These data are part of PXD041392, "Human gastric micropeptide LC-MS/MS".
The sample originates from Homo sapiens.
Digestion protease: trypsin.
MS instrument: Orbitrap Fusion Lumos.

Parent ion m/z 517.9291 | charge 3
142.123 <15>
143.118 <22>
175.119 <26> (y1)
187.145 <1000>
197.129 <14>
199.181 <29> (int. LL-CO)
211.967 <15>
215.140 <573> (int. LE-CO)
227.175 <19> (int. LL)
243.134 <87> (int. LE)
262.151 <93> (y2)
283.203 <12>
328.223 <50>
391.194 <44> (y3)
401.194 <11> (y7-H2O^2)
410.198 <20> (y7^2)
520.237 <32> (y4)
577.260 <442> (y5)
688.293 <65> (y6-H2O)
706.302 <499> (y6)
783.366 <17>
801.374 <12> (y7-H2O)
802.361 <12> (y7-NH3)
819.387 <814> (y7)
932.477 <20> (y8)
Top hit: ATYRQLLEGEESR (99%)
Calculated mass: 1550.7689 Da | Intensity explained: 71% | Bond coverage: 8 of 12 | Protein match: Keratin, type II cytoskeletal 1b (KRT77, Q7Z794) | Position in protein: 464-476 | Measured neutral mass: 1550.765 Da | Specificity: one end was not made by the enzyme | Order not shown by the fragments: A1-Q5